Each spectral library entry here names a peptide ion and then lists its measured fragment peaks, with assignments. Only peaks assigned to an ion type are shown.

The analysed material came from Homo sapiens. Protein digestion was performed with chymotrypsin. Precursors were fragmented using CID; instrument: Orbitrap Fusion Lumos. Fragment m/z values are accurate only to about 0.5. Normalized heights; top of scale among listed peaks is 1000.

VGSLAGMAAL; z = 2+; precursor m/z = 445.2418
1) 759.39  364 = b9 13C
2) 758.37  1000 = b9
3) 740.39  113 = b9-H2O
4) 688.33  235 = b8 13C
5) 687.38  671 = b8
6) 617.31  269 = b7 13C
7) 616.32  902 = b7
8) 533.32  291 = y6
9) 485.34  211 = b6
10) 463.26  97 = y5 13C
11) 462.24  549 = y5
12) 436.22  481 = precursor-H2O++
13) 428.27  890 = b5
14) 410.27  182 = b5-H2O
15) 405.26  212 = y4
16) 357.23  162 = b4
17) 274.22  515 = y3
18) 203.26  319 = y2
19) 132.22  117 = y1
Estimated confidence: very strong

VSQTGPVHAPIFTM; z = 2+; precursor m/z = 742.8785
1) 1235.66  344 = b12 13C
2) 1234.71  467 = b12
3) 1170.60  182 = y11
4) 1088.63  390 = b11 13C
5) 1087.62  624 = b11
6) 1069.59  230 = y10
7) 1012.59  223 = y9
8) 877.53  194 = b9
9) 734.08  1000 = precursor-H2O++
10) 668.65  685 = b13++
11) 650.19  280 = y12++
12) 618.10  328 = b12++
13) 608.56  251 = y5
14) 544.35  466 = b11++
Estimated confidence: very strong